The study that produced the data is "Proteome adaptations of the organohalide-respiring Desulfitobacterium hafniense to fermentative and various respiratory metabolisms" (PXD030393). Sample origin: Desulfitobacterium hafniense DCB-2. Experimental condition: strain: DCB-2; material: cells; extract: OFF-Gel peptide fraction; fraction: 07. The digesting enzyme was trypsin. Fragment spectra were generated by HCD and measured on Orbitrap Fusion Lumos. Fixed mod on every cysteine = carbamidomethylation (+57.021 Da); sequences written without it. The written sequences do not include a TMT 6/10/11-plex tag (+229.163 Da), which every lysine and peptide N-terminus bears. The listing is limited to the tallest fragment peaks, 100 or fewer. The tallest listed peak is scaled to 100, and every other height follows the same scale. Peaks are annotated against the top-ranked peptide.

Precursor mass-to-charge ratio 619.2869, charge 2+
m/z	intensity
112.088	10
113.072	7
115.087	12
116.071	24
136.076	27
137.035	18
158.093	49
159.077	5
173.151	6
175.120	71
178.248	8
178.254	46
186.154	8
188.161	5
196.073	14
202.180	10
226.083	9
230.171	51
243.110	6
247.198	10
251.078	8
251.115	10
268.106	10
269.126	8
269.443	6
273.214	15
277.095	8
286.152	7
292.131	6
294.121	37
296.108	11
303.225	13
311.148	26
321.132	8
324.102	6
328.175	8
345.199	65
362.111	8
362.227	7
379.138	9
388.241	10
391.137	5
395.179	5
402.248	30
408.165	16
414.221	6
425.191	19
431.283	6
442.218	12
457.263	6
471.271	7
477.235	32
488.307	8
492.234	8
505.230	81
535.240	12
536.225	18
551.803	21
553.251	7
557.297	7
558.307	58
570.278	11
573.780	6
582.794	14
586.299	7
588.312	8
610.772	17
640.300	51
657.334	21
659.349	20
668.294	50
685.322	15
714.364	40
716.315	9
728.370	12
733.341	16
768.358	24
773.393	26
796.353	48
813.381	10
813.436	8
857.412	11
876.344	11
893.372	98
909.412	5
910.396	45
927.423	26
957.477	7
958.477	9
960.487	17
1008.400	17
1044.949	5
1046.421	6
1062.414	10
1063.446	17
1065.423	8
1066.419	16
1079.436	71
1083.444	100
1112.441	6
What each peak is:
* 112.088 = immonium R-NH3
* 136.076 = immonium Y
* 158.093 = y1-NH3
* 175.120 = y1
* 230.171 = whole tag
* 311.148 = y2-NH3
* 328.175 = y2
* 345.199 = b1
* 425.191 = y3-NH3
* 442.218 = y3
* 477.235 = a2
* 505.230 = b2
* 553.251 = y4-NH3
* 570.278 = y4
* 610.772 = precursor-NH3^2
* 640.300 = a3
* 668.294 = b3
* 716.315 = y5-NH3
* 733.341 = y5
* 768.358 = a4
* 796.353 = b4
* 876.344 = y6-NH3
* 893.372 = y6
* 910.396 = b5
* 1046.421 = b6-NH3
* 1063.446 = b6
Plausible peptides:
1. DCYQNH(+15.99)R - probable
Calculated mass: 1236.5509 Da
Bonds covered: 6 of 6
From protein: Uncharacterized protein (Dhaf_4753, B8FYZ6)
Residues: 88-94
Protein's organism: Desulfitobacterium hafniense
Order not shown by the fragments: none